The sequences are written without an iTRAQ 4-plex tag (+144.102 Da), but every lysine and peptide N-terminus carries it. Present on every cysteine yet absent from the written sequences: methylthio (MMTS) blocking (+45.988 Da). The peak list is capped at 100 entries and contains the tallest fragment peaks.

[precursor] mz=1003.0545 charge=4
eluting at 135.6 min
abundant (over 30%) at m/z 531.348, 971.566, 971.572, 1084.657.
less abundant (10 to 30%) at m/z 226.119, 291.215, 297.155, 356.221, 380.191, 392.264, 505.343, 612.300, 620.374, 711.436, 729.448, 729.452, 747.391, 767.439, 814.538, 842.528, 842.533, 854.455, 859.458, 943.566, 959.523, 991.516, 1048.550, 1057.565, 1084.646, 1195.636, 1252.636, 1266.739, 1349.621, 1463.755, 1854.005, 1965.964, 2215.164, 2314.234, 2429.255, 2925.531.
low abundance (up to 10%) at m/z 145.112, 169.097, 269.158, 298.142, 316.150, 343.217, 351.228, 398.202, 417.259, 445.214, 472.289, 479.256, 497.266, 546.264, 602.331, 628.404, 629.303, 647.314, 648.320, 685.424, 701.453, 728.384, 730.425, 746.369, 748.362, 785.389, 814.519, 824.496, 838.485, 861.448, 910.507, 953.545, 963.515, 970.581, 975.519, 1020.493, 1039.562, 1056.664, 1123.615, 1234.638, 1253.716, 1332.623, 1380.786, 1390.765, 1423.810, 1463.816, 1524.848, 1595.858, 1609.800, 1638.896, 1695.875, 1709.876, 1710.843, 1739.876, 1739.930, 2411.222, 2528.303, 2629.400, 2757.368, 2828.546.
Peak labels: y1 291.215, y2 392.264, y3 505.343, y4 620.374, y5 767.439, y7 991.516, y8 1048.550, y9 1195.636, y10 1252.636, y11 1524.848, y12 1638.896, y13 1739.930, y14 1854.005, y16++ 1057.565, y17 2215.164, y18 2314.234, y19 2429.255, y20 2528.303, y21 2629.400, y25 2925.531, b2 531.348, b3 628.404, b4 729.448, b5 842.533, b6 971.572, b7 1084.657, b11 1380.786, y10-H2O 1234.638, y13-H2O++ 861.448, y15-NH3++ 975.519, y19-H2O 2411.222, b4-H2O 711.436, b4-H2O++ 356.221, a4 701.453, a5 814.538, a7 1056.664, int(PA) 169.097, int(PAG) 226.119, int(PAGA) 297.155, int(TVD-H2O) 298.142, int(TVD) 316.150, int(PAGAT) 398.202
Leading candidate: KNPTLEIPAGATVDVTFINTNKGFGHSFDITK
Probability: 0.99
Mass error: +2.0 ppm; Cleavages seen: 25 of 31; Taxon: Acidithiobacillus ferrooxidans; Neutral mass: 4008.189 Da

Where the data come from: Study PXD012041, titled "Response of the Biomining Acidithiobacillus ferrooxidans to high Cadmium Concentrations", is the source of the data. The analysed material came from Acidithiobacillus ferrooxidans ATCC 53993. Experimental condition: strain: ATCC 53993; material: cells; itraq mix: control (114), adapted to 100 mM CdSO4 (115), 60 min shock in 75 mM CdSO4 (116). Protein cleavage by trypsin. The mass spectrometer used for acquisition was TripleTOF 5600.